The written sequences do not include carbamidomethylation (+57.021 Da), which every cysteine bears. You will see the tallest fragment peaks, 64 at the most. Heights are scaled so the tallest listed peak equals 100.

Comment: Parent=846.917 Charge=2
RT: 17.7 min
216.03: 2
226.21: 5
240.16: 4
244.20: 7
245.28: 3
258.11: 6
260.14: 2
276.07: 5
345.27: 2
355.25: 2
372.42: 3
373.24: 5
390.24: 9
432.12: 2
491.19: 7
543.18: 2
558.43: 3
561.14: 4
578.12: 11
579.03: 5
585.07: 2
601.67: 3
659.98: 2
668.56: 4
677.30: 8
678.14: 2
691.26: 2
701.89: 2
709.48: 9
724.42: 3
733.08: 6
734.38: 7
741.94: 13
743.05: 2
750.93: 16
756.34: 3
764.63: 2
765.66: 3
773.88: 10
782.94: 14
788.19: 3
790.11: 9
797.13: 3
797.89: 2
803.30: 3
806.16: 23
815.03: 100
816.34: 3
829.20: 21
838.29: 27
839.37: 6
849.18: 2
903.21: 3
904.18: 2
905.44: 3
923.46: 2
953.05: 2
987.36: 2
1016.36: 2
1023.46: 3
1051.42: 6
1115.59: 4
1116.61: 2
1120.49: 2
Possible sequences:
1) KPGM[Oxidation]SRDDLVSTNEK, probability 99%
Modified residues: oxidation on M4 | Calculated monoisotopic mass: 1691.8148 Da | Explained intensity: 30% | Protein: Malate dehydrogenase (mdh, P49814) | Organism: Bacillus subtilis | Measured neutral mass: 1691.819 Da | Order not shown by the fragments: G3-D7, E14-K15
What each peak is: 276.07 y2 | 390.24 y3 | 491.19 y4 | 578.12 y5 | 677.30 y6 | 790.11 y7 | 905.44 y8 | 734.38 y13 2+ | 782.94 y14 2+ | 226.21 b2 | 788.19 b7 | 903.21 b8 | 1016.36 b9 | 1115.59 b10 | 709.48 b13 2+ | 258.11 y2-H2O | 561.14 y5-NH3 | 773.88 b14 2+ or y14-H2O 2+ | 579.03 y5 isotope | 678.14 y6 isotope | 904.18 b8 isotope | 1116.61 b10 isotope

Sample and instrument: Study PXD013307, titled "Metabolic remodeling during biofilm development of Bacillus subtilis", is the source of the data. Biological source: Bacillus subtilis subsp. subtilis NCIB 3610 = ATCC 6051 = DSM 10. Conditions of this sample: strain: NCIB 3610; material: pellicle biofilm cells; time: 32 h. Digestion: trypsin. Fragmentation by HCD. Fragment m/z values are accurate only to about 0.5.